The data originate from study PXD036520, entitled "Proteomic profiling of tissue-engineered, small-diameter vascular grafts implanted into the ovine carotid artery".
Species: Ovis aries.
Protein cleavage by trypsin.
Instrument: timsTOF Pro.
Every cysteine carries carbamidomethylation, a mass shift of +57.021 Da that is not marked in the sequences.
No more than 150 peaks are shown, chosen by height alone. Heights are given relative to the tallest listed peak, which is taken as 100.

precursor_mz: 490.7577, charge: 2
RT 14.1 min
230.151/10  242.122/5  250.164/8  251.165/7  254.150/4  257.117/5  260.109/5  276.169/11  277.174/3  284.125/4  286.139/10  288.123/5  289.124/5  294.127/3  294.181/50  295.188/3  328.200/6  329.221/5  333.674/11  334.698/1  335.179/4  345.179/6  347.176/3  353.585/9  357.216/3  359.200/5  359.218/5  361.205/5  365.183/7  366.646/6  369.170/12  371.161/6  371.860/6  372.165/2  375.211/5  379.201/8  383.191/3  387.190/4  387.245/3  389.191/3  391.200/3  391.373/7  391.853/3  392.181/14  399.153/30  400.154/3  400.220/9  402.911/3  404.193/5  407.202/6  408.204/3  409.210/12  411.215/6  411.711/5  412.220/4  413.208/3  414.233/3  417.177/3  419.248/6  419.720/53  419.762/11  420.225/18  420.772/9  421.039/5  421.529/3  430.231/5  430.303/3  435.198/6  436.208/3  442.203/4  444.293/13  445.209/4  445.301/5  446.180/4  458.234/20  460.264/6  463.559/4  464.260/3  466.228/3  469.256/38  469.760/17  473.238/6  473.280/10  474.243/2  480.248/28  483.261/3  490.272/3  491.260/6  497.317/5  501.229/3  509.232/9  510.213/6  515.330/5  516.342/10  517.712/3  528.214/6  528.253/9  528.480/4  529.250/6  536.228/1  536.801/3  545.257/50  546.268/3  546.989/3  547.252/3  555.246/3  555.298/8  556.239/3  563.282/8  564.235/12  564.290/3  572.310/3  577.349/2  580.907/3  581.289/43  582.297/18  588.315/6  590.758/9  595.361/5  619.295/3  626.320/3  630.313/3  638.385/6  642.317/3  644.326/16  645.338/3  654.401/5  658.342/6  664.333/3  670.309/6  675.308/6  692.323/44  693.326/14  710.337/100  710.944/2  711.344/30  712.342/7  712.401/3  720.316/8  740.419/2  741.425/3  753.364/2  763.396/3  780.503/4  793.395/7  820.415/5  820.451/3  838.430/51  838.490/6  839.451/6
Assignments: 710.337: y6, 419.720: y7²⁺, 838.430: y7, 294.181: y2, 692.323: y6-H2O, 581.289: y5, 711.344: y6 M+1, 480.248: y4, 420.225: y7²⁺ M+1, 582.297: y5 M+1, 392.181: y3-NH3, 693.326: y6-H2O M+1, 409.210: y3, 276.169: y2-H2O, 400.220: b3, 563.282: y5-H2O, 712.342: y6 M+2, 670.309: b6-NH3, 430.231: internal KETA, 820.415: y7-H2O, 254.150: b2-NH3, 383.191: b3-NH3, 277.174: y2-H2O M+1, 564.290: y5-H2O M+1, 295.188: y2 M+1, 483.261: b4-H2O, 391.200: y3-H2O, 572.310: b5
Putative peptide: (carb)-VKETADFK - strong, 90%
Elemental formula: C43H69N11O15 | Calculated mass: 979.4975 Da | Explained intensity: 42% | Bond coverage: 6 of 7 | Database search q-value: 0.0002 | Residues the ladder does not order: F7-K8